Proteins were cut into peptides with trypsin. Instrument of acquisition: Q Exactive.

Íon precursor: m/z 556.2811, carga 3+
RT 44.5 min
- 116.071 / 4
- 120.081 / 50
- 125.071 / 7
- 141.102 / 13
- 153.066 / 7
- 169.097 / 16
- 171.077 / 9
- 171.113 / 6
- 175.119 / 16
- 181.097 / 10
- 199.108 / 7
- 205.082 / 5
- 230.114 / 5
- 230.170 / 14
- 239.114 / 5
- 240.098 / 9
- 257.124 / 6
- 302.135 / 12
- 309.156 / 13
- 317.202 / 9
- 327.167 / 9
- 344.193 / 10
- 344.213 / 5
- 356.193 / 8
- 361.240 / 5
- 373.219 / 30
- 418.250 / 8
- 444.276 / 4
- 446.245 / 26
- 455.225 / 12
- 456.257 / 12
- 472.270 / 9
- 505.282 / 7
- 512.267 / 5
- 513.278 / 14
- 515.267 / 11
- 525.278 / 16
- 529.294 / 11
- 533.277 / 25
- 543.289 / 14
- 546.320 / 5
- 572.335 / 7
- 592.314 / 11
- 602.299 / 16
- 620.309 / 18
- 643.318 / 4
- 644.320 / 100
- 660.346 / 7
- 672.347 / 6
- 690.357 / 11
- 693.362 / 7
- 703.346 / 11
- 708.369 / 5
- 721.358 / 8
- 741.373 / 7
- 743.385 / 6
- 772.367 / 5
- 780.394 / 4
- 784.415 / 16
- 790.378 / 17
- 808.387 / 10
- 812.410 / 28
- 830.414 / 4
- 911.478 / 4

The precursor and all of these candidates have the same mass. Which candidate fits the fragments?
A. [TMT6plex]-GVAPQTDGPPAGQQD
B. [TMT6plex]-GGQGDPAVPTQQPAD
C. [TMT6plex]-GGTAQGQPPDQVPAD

Which one? B, [TMT6plex]-GGQGDPAVPTQQPAD.

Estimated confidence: 99%
Matched peaks: b5 = 644.320, b7 = 812.410, a7 = 784.415, whole tag = 230.170, PTQ-H2O internal = 309.156, y3 = 302.135, PTQQ internal = 455.225, b4 = 529.294, b3 = 472.270, PTQ internal = 327.167, b6 = 741.373, b4-NH3 = 512.267, b2 = 344.213, y2 = 205.082, a3 = 444.276, b8 = 911.478